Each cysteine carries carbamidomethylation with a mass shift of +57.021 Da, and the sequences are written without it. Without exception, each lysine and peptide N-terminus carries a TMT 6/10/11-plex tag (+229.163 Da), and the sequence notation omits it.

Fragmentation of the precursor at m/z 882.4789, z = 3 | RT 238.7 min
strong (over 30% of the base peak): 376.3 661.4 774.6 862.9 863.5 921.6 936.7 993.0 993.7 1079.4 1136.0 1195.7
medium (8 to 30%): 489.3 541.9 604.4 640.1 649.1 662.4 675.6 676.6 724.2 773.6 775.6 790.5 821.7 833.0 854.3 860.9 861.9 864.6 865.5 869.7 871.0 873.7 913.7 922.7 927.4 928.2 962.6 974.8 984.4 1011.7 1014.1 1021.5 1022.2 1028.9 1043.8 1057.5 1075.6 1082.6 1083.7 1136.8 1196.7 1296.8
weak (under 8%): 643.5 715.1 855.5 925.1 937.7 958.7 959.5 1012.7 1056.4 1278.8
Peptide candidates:
- TAFISDFAITADGNAFIGDIK, high
PTMs: only the fixed ones
Monoisotopic mass: 2644.4154 Da
Precursor mass error: -0.2 ppm
Cleavages seen: 10 of 20
Stretches of unproven order: T1-F7, A11-A15
Fragment matches:
m/z 862.9: b15^2+
m/z 661.4: y4
m/z 936.7: b16^2+
m/z 1136.0: b20^2+
m/z 1195.7: b9
m/z 993.0: b17^2+ or y17^2+
m/z 376.3: y1
m/z 1079.4: b19^2+
m/z 921.6: y6
m/z 774.6: y5
m/z 604.4: y3
m/z 1196.7: b9 iso1
m/z 489.3: y2
m/z 675.6: y11^2+ or b11-H2O^2+
m/z 1082.6: b8
m/z 922.7: y6 iso1
m/z 775.6: y5 iso1
m/z 773.6: y13-H2O^2+
m/z 649.1: b10^2+
m/z 640.1: y10^2+ or b10-H2O^2+
m/z 1296.8: b10
m/z 1083.7: b8 iso1
m/z 1021.5: b18^2+
m/z 1011.7: b7
m/z 643.5: y4-H2O

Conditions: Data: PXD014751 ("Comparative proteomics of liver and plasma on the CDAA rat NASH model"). The biological material was derived from Rattus norvegicus. The sample: strain: Han Wistar (RjHan:WI); time: 12 weeks on diet; diet: CDAA and CSAA animals mixed in one TMT plex. Enzyme used for proteolysis: trypsin. Precursors were fragmented using CID; instrument: Orbitrap Fusion Lumos. Fragment tolerance: 0.5 m/z.